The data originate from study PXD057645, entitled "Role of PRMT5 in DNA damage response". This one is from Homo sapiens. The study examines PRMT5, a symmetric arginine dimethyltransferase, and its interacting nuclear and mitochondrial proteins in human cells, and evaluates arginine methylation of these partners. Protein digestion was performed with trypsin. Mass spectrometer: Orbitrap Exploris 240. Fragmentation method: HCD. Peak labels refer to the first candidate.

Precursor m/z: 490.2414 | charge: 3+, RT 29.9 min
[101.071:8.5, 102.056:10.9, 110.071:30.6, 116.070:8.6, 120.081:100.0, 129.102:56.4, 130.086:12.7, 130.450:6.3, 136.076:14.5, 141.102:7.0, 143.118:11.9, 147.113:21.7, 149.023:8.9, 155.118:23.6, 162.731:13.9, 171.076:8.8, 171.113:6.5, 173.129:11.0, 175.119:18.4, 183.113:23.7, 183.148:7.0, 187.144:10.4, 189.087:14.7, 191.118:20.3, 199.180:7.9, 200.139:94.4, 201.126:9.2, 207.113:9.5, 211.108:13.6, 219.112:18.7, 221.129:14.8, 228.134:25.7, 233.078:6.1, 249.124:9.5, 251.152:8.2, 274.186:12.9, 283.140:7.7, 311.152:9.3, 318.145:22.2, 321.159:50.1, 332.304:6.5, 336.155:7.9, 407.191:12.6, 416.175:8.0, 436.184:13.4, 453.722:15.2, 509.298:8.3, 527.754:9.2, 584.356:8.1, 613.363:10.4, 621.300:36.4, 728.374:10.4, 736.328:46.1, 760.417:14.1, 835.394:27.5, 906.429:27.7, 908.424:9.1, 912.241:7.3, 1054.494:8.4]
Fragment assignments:
m/z 147.113: y1 +K
m/z 321.159: y2 +C[Propionamide]
m/z 436.184: y3 +D
m/z 621.300: y5 +GK
m/z 311.152: y5²⁺
m/z 736.328: y6 +D
m/z 835.394: y7 +V
m/z 906.429: y8 +A
m/z 453.722: y8²⁺
m/z 228.134: b2 +NL
m/z 129.102: y1-H2O
m/z 130.086: y1-NH3
m/z 211.108: b2-NH3
m/z 200.139: a2
m/z 143.118: int(AV-CO)
m/z 171.076: int(ST-H2O)
m/z 171.113: int(AV)
m/z 189.087: int(ST)
m/z 191.118: int(FA-CO)
m/z 219.112: int(FA)
m/z 221.129: int(TF-CO)
m/z 249.124: int(TF)
m/z 318.145: int(STF-H2O)
m/z 336.155: int(STF)
m/z 407.191: int(STFA)
m/z 416.175: int(DGKD)
m/z 120.081: immonium F
Best hit: NLSTFAVDGKDC[Propionamide]K, good, 90%
Mods: propionamide on C12 | Calculated mass: 1467.7028 Da | Protein: Glutamine amidotransferase-like class 1 domain-containing protein 3, mitochondrial (GATD3, P0DPI2) | Protein positions: 142-154 | Organism: Homo sapiens | Measured neutral mass: 1467.702 Da | Stretches of unproven order: N1-L2, S3-F5, G9-K10